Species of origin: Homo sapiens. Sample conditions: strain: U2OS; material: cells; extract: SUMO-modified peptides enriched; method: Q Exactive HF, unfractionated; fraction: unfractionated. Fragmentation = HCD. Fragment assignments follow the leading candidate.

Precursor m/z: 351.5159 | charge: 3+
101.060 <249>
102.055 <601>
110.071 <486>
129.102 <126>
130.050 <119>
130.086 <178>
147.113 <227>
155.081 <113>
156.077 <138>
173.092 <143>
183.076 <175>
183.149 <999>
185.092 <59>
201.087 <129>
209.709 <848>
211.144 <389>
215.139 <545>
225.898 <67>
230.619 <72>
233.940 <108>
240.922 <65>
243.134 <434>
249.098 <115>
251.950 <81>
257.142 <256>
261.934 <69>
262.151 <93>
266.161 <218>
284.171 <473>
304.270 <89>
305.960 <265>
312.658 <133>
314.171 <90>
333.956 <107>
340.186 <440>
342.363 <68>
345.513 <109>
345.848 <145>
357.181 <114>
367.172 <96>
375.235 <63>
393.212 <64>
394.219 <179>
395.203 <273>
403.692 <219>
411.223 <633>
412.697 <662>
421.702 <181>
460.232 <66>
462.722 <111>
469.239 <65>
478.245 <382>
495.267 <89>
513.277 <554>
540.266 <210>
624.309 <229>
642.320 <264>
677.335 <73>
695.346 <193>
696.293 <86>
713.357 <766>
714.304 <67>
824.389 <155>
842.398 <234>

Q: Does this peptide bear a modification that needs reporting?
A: No, none.

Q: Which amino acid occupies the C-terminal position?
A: K, that is, lysine.

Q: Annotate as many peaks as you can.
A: 102.055: Imm-E, 110.071: Imm-H, 129.102: y1-H2O, 130.086: y1-NH3, 147.113: y1, 173.092: internal EA-CO, 183.076: internal EA-H2O, 183.149: a2, 201.087: internal EA, 211.144: b2, 215.139: internal LE-CO, 243.134: internal LE, 257.142: y4^2, 266.161: y2-H2O, 284.171: y2, 312.658: y5-H2O^2, 314.171: internal LEA, 340.186: b3, 345.513: prec-H2O^3, 357.181: y6^2, 367.172: internal TQH, 393.212: b4-H2O, 394.219: y3-H2O, 395.203: y3-NH3, 411.223: b4, 412.697: y7-H2O^2, 421.702: y7^2, 469.239: y8-H2O^2, 478.245: y8^2, 495.267: y4-H2O, 513.277: y4, 540.266: b5, 624.309: y5-H2O, 642.320: y5, 695.346: y6-H2O, 713.357: y6, 824.389: y7-H2O, 842.398: y7

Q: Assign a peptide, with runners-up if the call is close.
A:
- PLEAETQHK, 0.99

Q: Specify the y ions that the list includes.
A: y1, y2, y4, y5, y6, y7 and y8.

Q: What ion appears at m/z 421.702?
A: The ion y7^2 gives the peak at m/z 421.702; it corresponds to the last 7 residues (EAETQHK), charge 2+.